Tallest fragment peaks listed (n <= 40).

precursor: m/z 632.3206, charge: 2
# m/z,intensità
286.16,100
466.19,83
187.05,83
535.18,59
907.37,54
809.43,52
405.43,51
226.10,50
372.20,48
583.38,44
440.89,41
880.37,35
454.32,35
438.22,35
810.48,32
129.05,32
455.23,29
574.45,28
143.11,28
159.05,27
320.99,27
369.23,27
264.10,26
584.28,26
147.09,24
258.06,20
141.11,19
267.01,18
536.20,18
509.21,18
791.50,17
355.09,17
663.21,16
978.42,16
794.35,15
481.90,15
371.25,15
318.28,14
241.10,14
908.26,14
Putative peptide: GEVAPKET(ph)PKK (99%)
Modified residues: phosphorylation on T8 | Theoretical neutral mass: 1262.6272 Da | Intensity explained: 46% | Source protein: MARCKS-related protein (Marcksl1, P28667) | Organism: Mus musculus | Observed mass: 1262.627 Da | Residues whose order the peaks leave open: G1-E2, P5-T8, P9-K10
Fragment ions:
- b3, 286.16
- b2, 187.05
- y7, 907.37
- y7-H3PO4, 809.43
- y3, 372.20
- precursor-H3PO4++, 583.38
- y8-H3PO4++, 440.89
- y7++ or b5, 454.32
- y1-H2O, 129.05
- a2, 159.05
- y1, 147.09
- a3, 258.06
- y8, 978.42
- b8-H3PO4, 794.35
- y7 isotope, 908.26

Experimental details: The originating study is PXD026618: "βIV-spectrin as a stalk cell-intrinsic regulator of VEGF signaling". Material from Mus musculus was analysed. Sample details: material: endothelial cells; extract: phosphopeptide enrichment, Fe-NTA. Mass spectrometer: Orbitrap Fusion Lumos. Fragments were measured at unit resolution, so match them within 0.5 m/z.